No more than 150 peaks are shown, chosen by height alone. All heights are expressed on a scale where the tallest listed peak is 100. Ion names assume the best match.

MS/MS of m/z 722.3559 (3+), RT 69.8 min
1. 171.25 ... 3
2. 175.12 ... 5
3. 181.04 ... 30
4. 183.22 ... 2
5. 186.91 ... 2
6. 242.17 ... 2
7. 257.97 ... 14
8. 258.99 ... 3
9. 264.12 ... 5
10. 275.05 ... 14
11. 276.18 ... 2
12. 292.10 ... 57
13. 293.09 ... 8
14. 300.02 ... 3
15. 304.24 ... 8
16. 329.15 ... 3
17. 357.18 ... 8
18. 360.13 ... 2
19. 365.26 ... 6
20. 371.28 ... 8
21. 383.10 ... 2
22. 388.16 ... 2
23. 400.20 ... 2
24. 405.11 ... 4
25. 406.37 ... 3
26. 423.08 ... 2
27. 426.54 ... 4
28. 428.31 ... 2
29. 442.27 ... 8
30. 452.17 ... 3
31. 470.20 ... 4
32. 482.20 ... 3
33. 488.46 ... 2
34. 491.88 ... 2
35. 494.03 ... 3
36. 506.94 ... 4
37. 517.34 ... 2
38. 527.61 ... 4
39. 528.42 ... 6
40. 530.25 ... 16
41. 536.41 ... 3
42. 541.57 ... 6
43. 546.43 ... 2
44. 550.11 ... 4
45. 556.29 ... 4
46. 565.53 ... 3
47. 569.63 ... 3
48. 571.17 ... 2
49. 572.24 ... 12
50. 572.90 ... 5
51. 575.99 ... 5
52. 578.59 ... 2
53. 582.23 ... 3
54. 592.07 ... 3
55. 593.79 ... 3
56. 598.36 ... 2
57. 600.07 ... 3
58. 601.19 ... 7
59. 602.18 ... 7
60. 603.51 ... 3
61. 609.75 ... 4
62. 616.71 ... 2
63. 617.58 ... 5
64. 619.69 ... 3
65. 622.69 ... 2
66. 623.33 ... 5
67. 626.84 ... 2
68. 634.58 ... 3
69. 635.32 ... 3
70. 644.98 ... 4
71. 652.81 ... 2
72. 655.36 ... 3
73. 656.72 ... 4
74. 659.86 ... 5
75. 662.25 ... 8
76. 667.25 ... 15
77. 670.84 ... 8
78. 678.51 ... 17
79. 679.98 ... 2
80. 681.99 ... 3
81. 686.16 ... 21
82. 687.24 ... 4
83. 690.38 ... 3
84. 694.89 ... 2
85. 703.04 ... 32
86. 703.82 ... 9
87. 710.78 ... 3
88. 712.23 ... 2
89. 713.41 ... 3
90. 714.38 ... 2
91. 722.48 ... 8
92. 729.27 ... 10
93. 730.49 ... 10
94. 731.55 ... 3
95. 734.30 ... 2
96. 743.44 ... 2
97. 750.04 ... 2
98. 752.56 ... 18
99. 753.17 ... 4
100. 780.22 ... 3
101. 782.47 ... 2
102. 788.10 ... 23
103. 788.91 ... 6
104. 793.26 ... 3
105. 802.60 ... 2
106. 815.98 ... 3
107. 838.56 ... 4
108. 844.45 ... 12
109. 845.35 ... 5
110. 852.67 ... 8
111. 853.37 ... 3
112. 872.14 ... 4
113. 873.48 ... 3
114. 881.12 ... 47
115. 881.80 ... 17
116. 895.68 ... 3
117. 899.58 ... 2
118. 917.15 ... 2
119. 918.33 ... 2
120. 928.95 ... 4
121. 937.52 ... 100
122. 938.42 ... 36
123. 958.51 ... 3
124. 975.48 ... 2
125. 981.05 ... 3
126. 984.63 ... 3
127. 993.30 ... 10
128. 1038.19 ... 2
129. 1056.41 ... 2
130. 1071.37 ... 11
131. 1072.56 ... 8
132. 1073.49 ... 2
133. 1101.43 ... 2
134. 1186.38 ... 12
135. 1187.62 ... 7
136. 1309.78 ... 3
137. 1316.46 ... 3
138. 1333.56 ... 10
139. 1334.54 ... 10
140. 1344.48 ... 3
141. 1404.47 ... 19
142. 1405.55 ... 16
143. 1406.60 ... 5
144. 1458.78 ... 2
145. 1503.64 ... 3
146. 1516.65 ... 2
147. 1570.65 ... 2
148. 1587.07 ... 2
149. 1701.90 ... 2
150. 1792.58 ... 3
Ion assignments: 175.12 -> y1+ | 264.12 -> a2+ | 275.05 -> b2-NH3+ | 292.10 -> b2+ | 304.24 -> y2+ | 405.11 -> b3+ | 530.25 -> y4+ | 536.41 -> y9++ | 593.79 -> y10++ | 601.19 -> y5+ | 662.25 -> b6+ | 667.25 -> y11++ | 703.04 -> y12++ | 729.27 -> y6+ | 752.56 -> y13++ | 788.10 -> y14++ | 844.45 -> y7+ | 845.35 -> y7+ 13C | 881.12 -> y16++ | 937.52 -> y17++ | 1071.37 -> y9+ | 1072.56 -> y9+ 13C | 1186.38 -> y10+ | 1333.56 -> y11+ | 1404.47 -> y12+ | 1405.55 -> y12+ 13C | 1503.64 -> y13+
Assignment: YQLGEAVAFDNIDKAPEER
Match probability: 0.99
Molecular formula: C95H145N25O33; Explained intensity: 46%; Bond coverage: 14 of 18; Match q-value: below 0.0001; Organism: Filifactor alocis; Measured neutral mass: 2164.046 Da

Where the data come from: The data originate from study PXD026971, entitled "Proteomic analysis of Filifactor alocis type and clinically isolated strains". The biological material was derived from Filifactor alocis. enzyme=trypsin. Mass spectrometer Orbitrap Fusion, fragmentation HCD. The fragment scans are low resolution (about ±0.5 m/z).